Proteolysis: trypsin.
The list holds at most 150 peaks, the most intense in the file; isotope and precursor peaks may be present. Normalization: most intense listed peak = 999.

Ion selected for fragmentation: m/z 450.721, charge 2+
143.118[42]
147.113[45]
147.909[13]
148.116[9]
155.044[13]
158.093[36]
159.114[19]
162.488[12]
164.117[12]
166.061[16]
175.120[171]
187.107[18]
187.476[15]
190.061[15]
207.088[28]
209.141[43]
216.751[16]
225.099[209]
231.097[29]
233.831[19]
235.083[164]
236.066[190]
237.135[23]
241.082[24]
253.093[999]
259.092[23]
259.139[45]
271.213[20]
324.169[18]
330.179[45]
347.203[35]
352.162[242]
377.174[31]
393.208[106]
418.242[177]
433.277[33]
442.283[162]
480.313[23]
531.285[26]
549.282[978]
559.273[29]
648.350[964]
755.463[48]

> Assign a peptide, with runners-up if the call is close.
DHVMAATR, high

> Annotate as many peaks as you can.
mz,ion
158.093,y1-NH3
175.120,y1
209.141,int. HV-CO
225.099,a2
235.083,b2-H2O
237.135,int. HV
253.093,b2
259.139,y2-NH3
324.169,a3
330.179,y3-NH3
347.203,y3
352.162,b3
393.208,y7 2+
418.242,y4
549.282,y5
648.350,y6

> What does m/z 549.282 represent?
The m/z 549.282 peak is y5, meaning the last 5 residues (MAATR), charge 1+.

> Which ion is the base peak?
The ion b2 accounts for m/z 253.093: the first 2 residues (DH), charge 1+.